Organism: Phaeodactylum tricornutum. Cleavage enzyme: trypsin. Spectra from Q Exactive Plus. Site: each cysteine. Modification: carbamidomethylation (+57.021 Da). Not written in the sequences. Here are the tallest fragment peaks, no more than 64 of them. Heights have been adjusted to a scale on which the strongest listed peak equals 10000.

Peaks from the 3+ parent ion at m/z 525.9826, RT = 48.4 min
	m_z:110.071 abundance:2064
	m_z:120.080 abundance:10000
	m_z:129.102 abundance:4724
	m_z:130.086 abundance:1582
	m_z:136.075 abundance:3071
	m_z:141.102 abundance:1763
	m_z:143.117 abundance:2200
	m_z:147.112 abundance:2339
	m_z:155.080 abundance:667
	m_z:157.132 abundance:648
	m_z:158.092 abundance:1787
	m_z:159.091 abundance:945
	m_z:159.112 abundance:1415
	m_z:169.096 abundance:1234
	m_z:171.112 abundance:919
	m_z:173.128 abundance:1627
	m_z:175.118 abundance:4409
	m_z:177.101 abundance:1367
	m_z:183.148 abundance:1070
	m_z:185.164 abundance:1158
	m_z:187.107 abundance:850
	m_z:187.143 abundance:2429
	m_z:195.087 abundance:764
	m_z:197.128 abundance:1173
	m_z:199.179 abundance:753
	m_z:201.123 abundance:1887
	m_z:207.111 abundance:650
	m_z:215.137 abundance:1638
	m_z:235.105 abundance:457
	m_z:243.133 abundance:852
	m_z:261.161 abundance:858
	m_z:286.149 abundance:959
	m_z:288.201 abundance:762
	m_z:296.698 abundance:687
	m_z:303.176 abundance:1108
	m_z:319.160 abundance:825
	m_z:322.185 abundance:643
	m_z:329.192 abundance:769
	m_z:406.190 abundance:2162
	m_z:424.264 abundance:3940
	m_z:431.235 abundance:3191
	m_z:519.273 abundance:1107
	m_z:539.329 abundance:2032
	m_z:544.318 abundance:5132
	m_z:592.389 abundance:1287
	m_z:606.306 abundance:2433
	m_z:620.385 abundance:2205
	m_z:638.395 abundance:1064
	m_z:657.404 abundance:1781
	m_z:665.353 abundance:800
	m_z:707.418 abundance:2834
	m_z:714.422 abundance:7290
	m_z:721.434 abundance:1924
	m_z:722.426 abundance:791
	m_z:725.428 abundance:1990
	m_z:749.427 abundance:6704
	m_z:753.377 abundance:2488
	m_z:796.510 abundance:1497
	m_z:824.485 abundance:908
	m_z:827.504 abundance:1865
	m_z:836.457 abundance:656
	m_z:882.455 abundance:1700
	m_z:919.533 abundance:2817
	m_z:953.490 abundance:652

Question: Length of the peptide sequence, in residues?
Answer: Its length is 14 residues.

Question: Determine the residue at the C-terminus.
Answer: Arginine (R).

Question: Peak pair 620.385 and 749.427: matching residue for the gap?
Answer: Difference 129.042, in line with glutamate (E) (residue mass 129.043).

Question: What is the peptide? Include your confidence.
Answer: RPLGPVELGLLQQR
Match confidence: 0.99

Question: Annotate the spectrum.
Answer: 175.12 y1 | 303.18 y2 | 431.24 y3 | 544.32 y4 | 657.40 y5 | 714.42 y6 | 827.50 y7 | 424.26 b4 | 261.16 b5²⁺ | 620.39 b6 | 749.43 b7 | 919.53 b9 | 158.09 y1-NH3 | 286.15 y2-NH3 | 592.39 a6 | 721.43 a7

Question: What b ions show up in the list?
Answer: b4, b5, b6, b7 and b9.

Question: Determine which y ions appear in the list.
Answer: y1, y2, y3, y4, y5, y6 and y7.